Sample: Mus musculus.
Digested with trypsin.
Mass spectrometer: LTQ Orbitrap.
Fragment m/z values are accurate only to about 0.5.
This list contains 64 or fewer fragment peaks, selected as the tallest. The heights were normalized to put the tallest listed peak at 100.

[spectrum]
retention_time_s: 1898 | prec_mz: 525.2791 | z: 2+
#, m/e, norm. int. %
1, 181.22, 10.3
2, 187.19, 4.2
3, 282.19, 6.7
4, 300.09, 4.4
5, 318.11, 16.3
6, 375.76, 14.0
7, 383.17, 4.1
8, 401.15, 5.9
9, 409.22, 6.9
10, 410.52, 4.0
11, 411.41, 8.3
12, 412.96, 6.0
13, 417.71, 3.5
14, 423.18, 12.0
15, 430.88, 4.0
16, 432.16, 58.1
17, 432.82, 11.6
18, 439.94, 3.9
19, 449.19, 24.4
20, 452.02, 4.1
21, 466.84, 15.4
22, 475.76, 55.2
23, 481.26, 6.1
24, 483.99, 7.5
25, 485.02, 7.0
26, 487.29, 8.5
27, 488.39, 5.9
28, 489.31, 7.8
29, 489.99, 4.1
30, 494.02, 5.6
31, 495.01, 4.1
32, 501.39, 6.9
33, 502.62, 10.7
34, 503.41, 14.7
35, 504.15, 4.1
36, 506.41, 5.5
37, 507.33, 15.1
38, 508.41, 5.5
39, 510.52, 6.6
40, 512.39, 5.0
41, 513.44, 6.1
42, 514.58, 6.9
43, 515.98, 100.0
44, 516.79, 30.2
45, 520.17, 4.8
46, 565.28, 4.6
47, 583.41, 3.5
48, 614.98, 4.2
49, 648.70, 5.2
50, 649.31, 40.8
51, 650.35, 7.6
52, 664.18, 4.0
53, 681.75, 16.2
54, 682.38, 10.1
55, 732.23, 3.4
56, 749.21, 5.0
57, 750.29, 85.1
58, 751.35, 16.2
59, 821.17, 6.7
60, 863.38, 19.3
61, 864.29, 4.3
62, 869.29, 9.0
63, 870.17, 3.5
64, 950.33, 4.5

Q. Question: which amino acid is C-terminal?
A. Arginine (R).

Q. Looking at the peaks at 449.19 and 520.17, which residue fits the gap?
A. The match is alanine (A): gap 70.98, residue mass 71.04.

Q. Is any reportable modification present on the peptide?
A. Yes. To report: a heavy SILAC label on R9.

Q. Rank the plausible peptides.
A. VSITEAMHR(+6.02) (very high)

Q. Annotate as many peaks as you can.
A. y1 (181.22); b2 (187.19); b3-H2O (282.19); y2 (318.11); y6^2 (375.76); b4-H2O (383.17); b4 (401.15); y7-H2O^2 (423.18); y7^2 or y3-NH3 (432.16); y3 (449.19); y8-H2O^2 (466.84); y8^2 (475.76); precursor-H2O^2 (515.98); y4 (520.17); y5 (649.31); y5 iso1 (650.35); y6 (750.29); y6 iso1 (751.35); y7 (863.38); y7 iso1 (864.29); b8 (869.29); b8 iso1 (870.17); y8 (950.33)